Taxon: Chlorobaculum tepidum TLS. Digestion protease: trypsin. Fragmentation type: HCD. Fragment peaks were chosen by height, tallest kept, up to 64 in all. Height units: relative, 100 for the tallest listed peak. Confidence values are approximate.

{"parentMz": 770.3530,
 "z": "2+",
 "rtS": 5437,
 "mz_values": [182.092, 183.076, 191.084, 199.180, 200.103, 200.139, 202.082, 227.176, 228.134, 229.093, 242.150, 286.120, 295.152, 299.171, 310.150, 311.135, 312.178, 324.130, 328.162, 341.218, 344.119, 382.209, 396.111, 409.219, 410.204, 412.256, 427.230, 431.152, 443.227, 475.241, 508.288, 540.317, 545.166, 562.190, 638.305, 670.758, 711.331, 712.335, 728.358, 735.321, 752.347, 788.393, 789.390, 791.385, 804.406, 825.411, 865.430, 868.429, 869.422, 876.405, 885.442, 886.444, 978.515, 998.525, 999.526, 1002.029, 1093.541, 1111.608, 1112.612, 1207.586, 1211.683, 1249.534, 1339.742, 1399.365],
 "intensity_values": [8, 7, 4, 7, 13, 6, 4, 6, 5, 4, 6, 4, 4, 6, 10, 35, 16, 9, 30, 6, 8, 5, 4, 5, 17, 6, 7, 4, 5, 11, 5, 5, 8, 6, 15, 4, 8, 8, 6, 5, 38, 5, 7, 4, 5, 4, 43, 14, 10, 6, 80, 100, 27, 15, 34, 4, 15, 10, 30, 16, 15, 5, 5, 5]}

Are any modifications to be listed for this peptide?
No, none.

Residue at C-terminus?
Arginine [R].

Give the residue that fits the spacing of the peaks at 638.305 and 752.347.
The gap equals 114.042 and corresponds to asparagine (N), which has a residue mass of 114.043.

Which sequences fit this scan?
MSNNDLLNYYHR
Probability correct: 0.99

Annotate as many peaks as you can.
312.178: y2, 475.241: y3, 638.305: y4, 752.347: y5, 865.430: y6, 978.515: y7, 1093.541: y8, 1207.586: y9, 562.190: b5, 295.152: y2-NH3, 735.321: y5-NH3, 545.166: b5-NH3, 191.084: a2, 341.218: int LLN, 344.119: int NND, 431.152: int SNND
Apparently also in the isolation window: QAQVLLPPSQSVDR (2+), giving 200.103: b2, 328.162: b3, 427.230: b4, 540.317: b5, 788.393: y7, 885.442: y8, 998.525: y9, 1111.608: y10